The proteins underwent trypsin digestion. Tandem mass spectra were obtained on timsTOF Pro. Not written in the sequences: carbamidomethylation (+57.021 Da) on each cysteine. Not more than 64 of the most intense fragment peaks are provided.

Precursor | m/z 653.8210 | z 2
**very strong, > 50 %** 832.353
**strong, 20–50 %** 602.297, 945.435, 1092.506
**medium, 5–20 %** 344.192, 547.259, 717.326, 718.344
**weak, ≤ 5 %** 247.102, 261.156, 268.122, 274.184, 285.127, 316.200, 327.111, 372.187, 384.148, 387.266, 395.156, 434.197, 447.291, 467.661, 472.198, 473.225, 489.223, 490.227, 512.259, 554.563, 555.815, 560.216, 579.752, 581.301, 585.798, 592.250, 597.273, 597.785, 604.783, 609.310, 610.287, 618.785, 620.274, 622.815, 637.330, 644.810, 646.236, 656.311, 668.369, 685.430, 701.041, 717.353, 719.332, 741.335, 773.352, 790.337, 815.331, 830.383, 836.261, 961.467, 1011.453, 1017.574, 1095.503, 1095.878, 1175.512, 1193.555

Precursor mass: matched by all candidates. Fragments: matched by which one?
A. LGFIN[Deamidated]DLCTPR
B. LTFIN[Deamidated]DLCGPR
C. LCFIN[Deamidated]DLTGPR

The peptide is LTFIN[Deamidated]DLCGPR (B).

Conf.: secure
Assignments: 261.156 is int(FI), 344.192 is b3-H2O, 472.198 is y4-NH3, 473.225 is y8 2+, 489.223 is y4, 597.273 is y10 2+, 602.297 is y5, 644.810 is precursor-H2O 2+, 717.326 is y6, 815.331 is y7-NH3, 832.353 is y7, 945.435 is y8, 1092.506 is y9, 1193.555 is y10